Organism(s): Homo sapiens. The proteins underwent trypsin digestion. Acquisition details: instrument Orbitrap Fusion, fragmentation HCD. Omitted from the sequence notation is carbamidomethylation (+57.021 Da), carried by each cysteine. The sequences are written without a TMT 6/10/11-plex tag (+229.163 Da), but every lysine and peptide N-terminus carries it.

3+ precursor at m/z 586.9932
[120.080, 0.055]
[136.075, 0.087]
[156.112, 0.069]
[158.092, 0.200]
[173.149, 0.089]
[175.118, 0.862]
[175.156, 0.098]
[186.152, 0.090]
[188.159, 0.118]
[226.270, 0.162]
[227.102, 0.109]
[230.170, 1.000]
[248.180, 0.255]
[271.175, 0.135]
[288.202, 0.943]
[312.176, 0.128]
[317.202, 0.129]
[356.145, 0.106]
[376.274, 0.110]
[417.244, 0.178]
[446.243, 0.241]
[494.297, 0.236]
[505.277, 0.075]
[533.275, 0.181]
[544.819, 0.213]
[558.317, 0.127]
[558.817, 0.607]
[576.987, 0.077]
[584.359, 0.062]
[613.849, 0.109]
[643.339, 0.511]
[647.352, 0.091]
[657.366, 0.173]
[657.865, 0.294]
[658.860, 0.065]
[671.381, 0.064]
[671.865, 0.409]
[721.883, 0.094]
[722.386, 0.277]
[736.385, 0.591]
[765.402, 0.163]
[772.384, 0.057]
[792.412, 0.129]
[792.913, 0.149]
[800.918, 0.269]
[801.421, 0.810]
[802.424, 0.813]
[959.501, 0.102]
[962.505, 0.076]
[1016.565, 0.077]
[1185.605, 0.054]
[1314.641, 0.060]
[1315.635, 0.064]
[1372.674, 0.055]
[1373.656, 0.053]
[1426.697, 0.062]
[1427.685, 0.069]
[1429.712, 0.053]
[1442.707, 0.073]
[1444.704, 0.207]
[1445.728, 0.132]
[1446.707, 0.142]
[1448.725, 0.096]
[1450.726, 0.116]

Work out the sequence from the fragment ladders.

The precursor m/z of 586.9932 at charge 3+ translates to a neutral mass of 1757.958 Da.

Stepping through the y ions from the C-terminus, beginning from water plus a proton (19.018):
y1 175.118: +156.100 = R
y2 288.202: +113.084 = L/I
y3 417.244: +129.042 = a mass that would fit E
y5 643.339: +226.095 = possibly E + P (order not shown)
y6 772.384: +129.045 = E
Delta (MH+ - last y): 986.58 = a gap, not read here

b-ion ladder, read starting at the N-terminus, from a single proton (1.007):
b1 317.202: +316.195 = S with the terminal +229.16
b2 446.243: +129.041 = E
b3 533.275: +87.032 = S

The complement of y 772.384 lies 454.31 from b 533.275: possibly K(+229.16) + P (order not shown)

The steps fix SES<454.31>E<226.095><129.042>LR, where a mass stands for residues that they leave open. Mass does not tell L from I, so L stands for either.

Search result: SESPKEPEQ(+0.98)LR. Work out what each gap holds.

454.31 = PK(+229.16) (calculated 454.311)
226.095 = PE (calculated 226.095)
129.042 = Q(+0.98) (calculated 129.043)
Total: 1757.957 Da calculated, 1757.958 Da from the precursor.

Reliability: 0.99
Interpreted peaks: intact tag 230.170, y2+ 288.202, y1+ 175.118, b6++ 558.817, b9++ 736.385, y5+ 643.339, b8++ 671.865, b2+ 446.243, b5++ 494.297, y1-NH3+ 158.092, b3+ 533.275, y3+ 417.244, y9++ 657.366, y2-NH3+ 271.175, b1+ 317.202, y8++ 613.849, int. EP 227.102, int. EPE 356.145, y10++ 721.883, a3+ 505.277, int. PKE 584.359, y6+ 772.384